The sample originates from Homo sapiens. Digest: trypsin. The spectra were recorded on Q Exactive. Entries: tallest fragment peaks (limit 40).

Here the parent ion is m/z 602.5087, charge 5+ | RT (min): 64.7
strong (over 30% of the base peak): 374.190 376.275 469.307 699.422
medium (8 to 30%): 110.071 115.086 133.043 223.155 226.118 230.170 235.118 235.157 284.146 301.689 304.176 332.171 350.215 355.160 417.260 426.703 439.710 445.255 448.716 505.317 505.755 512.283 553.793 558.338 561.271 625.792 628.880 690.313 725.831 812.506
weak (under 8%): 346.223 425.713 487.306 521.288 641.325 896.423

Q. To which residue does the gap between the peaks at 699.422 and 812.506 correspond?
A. A difference of 113.084 is observed; it matches leucine or isoleucine (L/I), residue mass 113.084.

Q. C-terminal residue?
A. Lysine, symbol K.

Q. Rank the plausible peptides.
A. (+229.16)-RT(+79.97)PTMPQEEAAAC(+57.02)PPHILPPEK(+229.16) - 98%

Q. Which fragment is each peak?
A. y4 at 699.422 | b2-H3PO4 at 469.307 | y1 at 376.275 | b4-H2O^2 at 374.190 | Imm-H at 110.071 | b5-H2O^2 at 439.710 | whole tag at 230.170 | y2 at 505.317 | y5 at 812.506 | b7^2 at 561.271 | internal PPHIL at 558.338 | internal PH at 235.118 | internal PPHI at 445.255 | b8^2 at 625.792 | internal PQ at 226.118 | Imm-C(cam) at 133.043 | b9^2 at 690.313 | y9^2 at 628.880 | internal PQE at 355.160 | y4^2 at 350.215 | b5^2 at 448.716 | b2^2 at 284.146 | b2-H3PO4^2 at 235.157 | b7-H3PO4^2 at 512.283 | y3^2 at 301.689 | internal PPH at 332.171 | b10^2 at 725.831 | y2-H2O at 487.306 | b5 at 896.423 | b9-H3PO4^2 at 641.325

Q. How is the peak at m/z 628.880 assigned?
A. Peak at m/z 628.880, assigned y9^2: the last 9 residues (PPHILPPEK), charge 2+.